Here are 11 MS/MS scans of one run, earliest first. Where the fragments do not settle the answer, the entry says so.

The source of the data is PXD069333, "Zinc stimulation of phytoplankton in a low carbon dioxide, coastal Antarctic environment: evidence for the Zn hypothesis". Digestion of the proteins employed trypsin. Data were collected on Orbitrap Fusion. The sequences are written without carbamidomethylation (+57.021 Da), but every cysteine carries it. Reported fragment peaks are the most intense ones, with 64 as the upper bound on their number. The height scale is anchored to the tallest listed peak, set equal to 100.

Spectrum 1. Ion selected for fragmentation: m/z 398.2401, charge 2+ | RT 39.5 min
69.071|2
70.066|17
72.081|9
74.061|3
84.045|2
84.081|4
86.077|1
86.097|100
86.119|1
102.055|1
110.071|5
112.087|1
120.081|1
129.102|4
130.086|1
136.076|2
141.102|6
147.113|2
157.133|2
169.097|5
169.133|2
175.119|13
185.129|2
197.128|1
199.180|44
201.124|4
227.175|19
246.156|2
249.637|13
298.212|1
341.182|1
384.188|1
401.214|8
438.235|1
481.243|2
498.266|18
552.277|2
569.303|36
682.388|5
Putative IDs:
1. IIAPPER, likely
Fragment matches: 70.066 = imm. P, 84.045 = imm. E-H2O, 86.097 = imm. L/I, 102.055 = imm. E, 112.087 = imm. R-NH3, 141.102 = internal AP-CO, 157.133 = internal IA-CO, 169.097 = internal AP, 175.119 = y1+, 185.129 = internal IA, 199.180 = a2+, 227.175 = b2+, 249.637 = y4++, 298.212 = b3+, 384.188 = y3-NH3+, 401.214 = y3+, 481.243 = y4-NH3+, 498.266 = y4+, 552.277 = y5-NH3+, 569.303 = y5+, 682.388 = y6+

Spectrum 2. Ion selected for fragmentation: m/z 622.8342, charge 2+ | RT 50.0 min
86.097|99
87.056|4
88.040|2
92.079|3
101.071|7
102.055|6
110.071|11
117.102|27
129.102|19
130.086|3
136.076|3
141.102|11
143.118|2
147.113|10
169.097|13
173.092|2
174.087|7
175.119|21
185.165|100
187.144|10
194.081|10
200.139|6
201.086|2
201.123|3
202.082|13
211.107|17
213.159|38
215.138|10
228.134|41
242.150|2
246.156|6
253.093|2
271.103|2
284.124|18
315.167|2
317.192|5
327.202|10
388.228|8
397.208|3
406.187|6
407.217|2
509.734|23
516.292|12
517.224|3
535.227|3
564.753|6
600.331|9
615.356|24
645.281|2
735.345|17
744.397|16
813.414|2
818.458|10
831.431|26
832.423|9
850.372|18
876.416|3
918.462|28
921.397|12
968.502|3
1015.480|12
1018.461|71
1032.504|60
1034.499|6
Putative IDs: no peptide assigned

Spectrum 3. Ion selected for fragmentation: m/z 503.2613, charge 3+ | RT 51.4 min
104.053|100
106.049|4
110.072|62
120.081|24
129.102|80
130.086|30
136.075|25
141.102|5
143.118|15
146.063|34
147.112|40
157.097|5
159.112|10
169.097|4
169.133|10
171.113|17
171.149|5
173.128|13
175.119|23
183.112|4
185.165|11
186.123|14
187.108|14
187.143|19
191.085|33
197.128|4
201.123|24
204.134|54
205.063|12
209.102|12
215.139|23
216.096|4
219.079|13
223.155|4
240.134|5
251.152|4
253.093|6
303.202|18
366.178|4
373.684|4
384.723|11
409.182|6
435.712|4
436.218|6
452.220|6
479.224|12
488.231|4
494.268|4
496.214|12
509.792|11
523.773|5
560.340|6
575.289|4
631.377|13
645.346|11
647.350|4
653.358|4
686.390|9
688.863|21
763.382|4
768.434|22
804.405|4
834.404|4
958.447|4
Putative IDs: no peptide assigned

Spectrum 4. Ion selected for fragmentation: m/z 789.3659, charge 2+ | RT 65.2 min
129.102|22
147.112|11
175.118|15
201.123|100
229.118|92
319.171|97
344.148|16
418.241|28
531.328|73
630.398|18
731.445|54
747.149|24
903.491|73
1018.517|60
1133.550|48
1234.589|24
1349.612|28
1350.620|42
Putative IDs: no confident match

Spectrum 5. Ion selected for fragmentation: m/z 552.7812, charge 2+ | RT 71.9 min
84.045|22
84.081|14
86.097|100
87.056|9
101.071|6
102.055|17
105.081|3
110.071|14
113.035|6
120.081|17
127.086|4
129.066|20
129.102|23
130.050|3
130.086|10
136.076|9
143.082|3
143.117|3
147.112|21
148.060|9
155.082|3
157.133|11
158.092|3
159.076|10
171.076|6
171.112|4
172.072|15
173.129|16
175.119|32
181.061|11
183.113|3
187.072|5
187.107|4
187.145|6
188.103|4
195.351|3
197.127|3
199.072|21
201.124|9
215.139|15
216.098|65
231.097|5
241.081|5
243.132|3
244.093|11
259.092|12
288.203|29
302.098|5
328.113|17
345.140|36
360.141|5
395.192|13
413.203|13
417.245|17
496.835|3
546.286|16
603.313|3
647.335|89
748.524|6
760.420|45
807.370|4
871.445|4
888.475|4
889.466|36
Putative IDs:
1. TNEITEELR, near certain
Error: +1.8 ppm
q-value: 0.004
Fragment matches: 84.045 = imm. E-H2O, 86.097 = imm. L/I, 87.056 = imm. N, 102.055 = imm. E, 158.092 = y1-NH3+, 175.119 = y1+, 187.145 = internal IT-CO, 188.103 = a2+, 197.127 = internal IT-H2O, 199.072 = b2-NH3+, 215.139 = internal IT, 216.098 = b2+, 231.097 = internal TE, 241.081 = internal EE-H2O, 243.132 = internal EI, 244.093 = internal NE, 259.092 = internal EE, 288.203 = y2+, 328.113 = b3-NH3+, 345.140 = b3+, 360.141 = internal TEE, 417.245 = y3+, 546.286 = y4+, 647.335 = y5+, 760.420 = y6+, 871.445 = y7-H2O+, 889.466 = y7+

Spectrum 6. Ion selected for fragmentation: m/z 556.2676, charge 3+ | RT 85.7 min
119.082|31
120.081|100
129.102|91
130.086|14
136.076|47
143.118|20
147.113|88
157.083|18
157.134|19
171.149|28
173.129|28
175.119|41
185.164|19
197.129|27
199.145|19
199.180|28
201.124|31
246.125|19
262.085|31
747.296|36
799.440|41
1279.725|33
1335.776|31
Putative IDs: no confident match

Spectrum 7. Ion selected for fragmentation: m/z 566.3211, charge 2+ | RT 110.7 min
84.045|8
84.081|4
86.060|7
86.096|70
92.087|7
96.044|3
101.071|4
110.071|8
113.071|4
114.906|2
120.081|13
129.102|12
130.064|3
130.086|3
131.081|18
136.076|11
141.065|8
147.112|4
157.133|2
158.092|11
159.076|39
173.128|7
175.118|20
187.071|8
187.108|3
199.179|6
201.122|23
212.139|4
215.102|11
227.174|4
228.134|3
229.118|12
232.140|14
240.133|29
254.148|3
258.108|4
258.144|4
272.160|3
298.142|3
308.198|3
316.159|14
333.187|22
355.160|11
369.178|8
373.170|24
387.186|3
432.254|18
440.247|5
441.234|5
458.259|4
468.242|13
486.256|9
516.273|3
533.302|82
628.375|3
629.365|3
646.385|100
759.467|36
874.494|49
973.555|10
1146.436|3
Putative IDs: unknown

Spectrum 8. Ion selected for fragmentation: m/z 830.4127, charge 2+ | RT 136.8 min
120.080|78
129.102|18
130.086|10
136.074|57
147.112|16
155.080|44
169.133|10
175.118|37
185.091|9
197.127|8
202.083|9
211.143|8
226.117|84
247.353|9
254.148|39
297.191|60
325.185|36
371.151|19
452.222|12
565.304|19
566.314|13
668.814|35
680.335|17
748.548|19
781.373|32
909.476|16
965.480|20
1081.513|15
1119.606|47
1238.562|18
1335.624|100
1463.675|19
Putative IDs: unidentified

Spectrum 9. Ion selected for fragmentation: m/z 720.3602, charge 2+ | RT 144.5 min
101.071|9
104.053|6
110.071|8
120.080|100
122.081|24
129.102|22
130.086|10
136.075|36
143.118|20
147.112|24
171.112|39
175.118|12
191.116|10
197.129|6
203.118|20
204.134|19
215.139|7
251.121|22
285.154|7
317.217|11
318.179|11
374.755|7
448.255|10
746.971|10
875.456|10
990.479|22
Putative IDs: none found

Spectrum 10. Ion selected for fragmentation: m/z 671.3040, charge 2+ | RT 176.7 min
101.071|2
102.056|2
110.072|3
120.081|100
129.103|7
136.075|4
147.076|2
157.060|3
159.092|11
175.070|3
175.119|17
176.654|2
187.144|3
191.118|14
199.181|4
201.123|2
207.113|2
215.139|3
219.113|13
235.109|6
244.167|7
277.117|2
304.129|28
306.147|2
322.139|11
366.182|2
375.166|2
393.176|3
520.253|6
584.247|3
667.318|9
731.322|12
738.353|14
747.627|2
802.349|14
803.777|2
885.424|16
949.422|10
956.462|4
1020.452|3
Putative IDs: unassigned

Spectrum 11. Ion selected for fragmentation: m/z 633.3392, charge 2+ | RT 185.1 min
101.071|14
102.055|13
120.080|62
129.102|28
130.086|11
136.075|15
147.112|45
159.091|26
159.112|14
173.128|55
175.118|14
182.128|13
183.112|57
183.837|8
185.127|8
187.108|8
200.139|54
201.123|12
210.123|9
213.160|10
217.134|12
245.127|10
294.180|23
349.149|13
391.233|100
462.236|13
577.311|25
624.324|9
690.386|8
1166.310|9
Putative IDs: unknown